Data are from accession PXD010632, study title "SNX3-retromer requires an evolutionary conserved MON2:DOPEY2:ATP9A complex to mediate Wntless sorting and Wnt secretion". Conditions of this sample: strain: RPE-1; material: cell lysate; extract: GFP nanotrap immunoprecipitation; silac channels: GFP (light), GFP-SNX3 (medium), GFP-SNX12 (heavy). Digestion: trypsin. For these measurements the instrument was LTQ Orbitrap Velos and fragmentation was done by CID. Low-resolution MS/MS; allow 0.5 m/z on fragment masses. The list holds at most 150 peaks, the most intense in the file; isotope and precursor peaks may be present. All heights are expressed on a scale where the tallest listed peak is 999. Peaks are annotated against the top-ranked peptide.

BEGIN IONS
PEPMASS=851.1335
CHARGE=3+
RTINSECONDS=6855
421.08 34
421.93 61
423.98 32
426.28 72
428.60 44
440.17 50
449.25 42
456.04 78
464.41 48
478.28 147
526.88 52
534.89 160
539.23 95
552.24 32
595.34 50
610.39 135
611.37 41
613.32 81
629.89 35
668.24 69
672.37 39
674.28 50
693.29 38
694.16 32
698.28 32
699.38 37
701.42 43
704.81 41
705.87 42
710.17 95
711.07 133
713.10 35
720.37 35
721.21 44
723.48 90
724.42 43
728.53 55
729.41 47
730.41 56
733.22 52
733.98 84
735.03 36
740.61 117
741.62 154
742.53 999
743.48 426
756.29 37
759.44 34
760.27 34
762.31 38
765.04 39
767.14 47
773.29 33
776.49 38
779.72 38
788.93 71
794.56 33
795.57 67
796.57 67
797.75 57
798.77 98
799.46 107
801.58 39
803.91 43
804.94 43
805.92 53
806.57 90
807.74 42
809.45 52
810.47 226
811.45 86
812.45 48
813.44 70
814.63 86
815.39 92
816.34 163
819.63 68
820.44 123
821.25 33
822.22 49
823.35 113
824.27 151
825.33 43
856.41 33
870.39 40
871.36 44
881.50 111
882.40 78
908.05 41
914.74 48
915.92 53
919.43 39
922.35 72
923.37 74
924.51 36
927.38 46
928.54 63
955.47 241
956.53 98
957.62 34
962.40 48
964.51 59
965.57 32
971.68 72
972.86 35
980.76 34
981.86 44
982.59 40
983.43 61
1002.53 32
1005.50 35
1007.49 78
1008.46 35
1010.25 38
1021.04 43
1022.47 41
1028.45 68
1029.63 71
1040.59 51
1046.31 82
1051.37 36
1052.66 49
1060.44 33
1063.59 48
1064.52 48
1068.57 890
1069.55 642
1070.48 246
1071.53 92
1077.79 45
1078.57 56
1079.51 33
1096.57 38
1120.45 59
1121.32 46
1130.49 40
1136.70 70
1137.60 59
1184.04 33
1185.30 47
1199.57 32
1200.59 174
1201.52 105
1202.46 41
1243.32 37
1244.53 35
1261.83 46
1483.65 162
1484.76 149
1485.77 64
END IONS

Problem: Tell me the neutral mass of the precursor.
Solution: The expression (m/z − 1.00728) × 3 evaluates to 2550.379 Da.

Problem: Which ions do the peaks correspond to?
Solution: y3 426.28, b9 2+ 478.28, b10 2+ 534.89, y4 539.23, y5 610.39, y5 isotope 611.37, y6 723.48, y6 isotope 724.42, y13 2+ 742.53, y14 2+ 798.77, y7 810.47, y7 isotope 811.45, b8 856.41, y8 881.50, y8 isotope 882.40, b9 955.47, b9 isotope 956.53, y9 1028.45, b10 1068.57, b10 isotope 1069.55, y11 1200.59, y11 isotope 1201.52, y13 1483.65, y13 isotope 1484.76

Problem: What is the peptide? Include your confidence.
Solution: IGLIHGHQVIPWGDM[+15.9949]ASLALLQR[+10.0083] [secure]

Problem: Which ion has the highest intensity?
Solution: m/z 742.53: y13 2+, the last 13 residues (PWGDMASLALLQR), charge 2+.